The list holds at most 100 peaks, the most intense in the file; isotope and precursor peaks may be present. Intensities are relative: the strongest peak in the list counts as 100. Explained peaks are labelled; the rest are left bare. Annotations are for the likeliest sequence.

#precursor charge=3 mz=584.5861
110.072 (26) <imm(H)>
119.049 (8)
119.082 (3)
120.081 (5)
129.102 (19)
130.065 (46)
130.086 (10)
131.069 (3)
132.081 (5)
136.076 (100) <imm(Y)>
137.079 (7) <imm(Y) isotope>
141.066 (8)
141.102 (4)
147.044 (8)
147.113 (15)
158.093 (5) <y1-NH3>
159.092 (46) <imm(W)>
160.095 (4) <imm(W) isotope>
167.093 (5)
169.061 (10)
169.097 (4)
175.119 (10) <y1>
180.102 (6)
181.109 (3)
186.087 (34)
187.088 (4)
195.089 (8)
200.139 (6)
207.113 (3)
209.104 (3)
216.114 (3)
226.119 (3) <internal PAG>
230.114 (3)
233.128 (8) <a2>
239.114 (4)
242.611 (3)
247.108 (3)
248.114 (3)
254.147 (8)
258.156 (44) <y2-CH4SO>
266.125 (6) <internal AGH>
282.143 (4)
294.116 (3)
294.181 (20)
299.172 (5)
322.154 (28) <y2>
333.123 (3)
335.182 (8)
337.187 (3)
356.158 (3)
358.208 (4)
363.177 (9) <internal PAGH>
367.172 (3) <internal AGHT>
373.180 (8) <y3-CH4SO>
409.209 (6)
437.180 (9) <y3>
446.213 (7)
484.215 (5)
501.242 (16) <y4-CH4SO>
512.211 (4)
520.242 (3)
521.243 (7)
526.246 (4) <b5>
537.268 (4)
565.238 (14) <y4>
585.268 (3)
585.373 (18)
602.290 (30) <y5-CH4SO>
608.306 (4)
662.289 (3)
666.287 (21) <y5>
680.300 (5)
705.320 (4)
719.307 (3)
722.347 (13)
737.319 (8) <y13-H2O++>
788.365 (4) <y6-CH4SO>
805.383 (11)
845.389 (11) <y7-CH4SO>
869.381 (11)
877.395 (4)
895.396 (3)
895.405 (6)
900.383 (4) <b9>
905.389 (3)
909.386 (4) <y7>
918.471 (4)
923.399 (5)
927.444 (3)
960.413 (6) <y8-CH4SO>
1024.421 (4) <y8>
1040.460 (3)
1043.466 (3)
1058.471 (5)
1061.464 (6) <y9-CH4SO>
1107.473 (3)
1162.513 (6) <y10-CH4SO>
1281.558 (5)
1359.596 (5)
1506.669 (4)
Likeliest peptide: YPAGHTTDGWTQDM(ox)R (99%)
Mass error: -0.3 ppm | Cleavages seen: 9 of 14 | Neutral mass: 1750.736 Da | Residues the ladder does not order: Y1-H5

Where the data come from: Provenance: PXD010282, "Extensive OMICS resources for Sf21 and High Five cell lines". Species listed for the study: Spodoptera frugiperda and Trichoplusia ni. Sample conditions: strain: Sf21; material: cells; extract: tryptic peptides, high pH reversed-phase prefractionated; method: MaxQuant Andromeda peak list, HCD FTMS. The digesting enzyme was trypsin. The peak lists were processed by MaxQuant, which moves fragments of known charge to their 1+ m/z.